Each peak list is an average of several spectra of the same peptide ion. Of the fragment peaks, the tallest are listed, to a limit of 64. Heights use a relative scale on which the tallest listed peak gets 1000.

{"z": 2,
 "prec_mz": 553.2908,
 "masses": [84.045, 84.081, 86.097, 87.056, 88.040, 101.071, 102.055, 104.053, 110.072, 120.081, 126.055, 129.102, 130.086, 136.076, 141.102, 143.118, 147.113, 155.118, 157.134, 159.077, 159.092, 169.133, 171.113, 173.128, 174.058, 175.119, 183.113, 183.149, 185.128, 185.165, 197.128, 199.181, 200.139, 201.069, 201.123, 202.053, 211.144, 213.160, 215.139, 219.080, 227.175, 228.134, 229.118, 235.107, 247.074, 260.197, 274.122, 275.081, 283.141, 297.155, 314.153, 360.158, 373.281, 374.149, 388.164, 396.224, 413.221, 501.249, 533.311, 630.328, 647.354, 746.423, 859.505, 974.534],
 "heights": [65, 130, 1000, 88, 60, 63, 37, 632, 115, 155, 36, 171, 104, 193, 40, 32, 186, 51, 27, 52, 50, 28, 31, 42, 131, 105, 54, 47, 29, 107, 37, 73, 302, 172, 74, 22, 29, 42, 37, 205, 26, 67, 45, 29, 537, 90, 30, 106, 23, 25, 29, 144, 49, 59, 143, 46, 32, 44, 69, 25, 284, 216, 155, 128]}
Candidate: MDLVNC[Carbamidomethyl]LIK
Assignment confidence: 99%
Modifications: carbamidomethylation on C6 | Theoretical neutral mass: 1104.5671 Da | Protein match: Intermembrane phospholipid transport system permease protein MlaE (mlaE, P64606) | Protein's organism: Escherichia coli | Residues whose order the peaks leave open: none
Peak annotations: 86.097: immonium L/I, 104.053: immonium M, 247.074: b2+, 647.354: y5+, 746.423: y6+, 219.080: a2+, 147.113: y1+, 129.102: y1-H2O+, 859.505: y7+, 360.158: b3+, 388.164: int. NC[Carbamidomethyl]L, 84.081: immonium K-NH3, 974.534: y8+, 185.165: int. LV-CO, 275.081: int. NC[Carbamidomethyl], 130.086: y1-NH3+, 260.197: y2+, 87.056: immonium N, 201.123: int. DL-CO, 199.181: int. LI-CO, 533.311: y4+, 88.040: immonium D, 374.149: int. VNC[Carbamidomethyl], 373.281: y3+, 229.118: int. DL, 501.249: int. NC[Carbamidomethyl]LI, 213.160: int. LV, 274.122: int. C[Carbamidomethyl]L, 227.175: int. LI, 630.328: y5-NH3+

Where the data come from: Organism of origin: Escherichia coli. Fragmentation = HCD.